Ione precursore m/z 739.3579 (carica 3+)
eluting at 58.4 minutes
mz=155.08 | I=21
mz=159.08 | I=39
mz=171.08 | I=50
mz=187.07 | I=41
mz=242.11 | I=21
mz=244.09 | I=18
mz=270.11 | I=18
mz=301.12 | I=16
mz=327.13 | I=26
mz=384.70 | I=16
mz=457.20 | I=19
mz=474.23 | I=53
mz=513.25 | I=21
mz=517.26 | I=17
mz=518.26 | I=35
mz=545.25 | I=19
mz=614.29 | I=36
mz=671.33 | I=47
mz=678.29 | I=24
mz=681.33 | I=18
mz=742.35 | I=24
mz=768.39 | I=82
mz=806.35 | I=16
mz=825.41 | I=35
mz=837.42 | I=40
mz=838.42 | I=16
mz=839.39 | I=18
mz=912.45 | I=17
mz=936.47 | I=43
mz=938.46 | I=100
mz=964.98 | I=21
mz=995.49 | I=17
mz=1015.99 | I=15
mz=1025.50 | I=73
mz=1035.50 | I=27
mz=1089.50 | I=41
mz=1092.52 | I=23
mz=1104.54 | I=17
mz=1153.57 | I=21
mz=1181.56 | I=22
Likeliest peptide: GETGPAGRP(+15.99)GEVGPP(+15.99)GPPGP(+15.99)AGEK (less likely, 10%) or GETGP(+15.99)AGRPGEVGPP(+15.99)GPPGP(+15.99)AGEK (less likely, 10%) or GETGPAGRP(+15.99)GEVGPP(+15.99)GPP(+15.99)GPAGEK (less likely, 5%) or GETGP(+15.99)AGRPGEVGPP(+15.99)GPP(+15.99)GPAGEK (less likely, 5%)
Localization is not certain.
Neutral mass: 2215.052 Da
Assigned peaks under the best match: 155.08 = GP internal | 159.08 = a2 | 171.08 = P(+15.99)G internal | 187.07 = b2 | 242.11 = GP(+15.99)A internal | 270.11 = b3-H2O | 327.13 = b4-H2O | 384.70 = y8^2 | 517.26 = y5 | 518.26 = y11^2 | 671.33 = y7 | 768.39 = y8 | 825.41 = y9 | 839.39 = b9 | 936.47 = y20^2 | 938.46 = y10 | 964.98 = y21^2 | 1035.50 = y11 | 1092.52 = y12 | 1181.56 = b13

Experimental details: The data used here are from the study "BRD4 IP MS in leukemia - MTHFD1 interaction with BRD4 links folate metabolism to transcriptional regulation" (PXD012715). The sample was obtained from Homo sapiens. Sample conditions: strain: MV4-11; material: nuclear extract of leukemia cells; treatment: IgG control pull-down; extract: BRD4 immunopurification, on-bead digest. The enzyme used for digestion was trypsin. Instrument and fragmentation method: Q Exactive, HCD.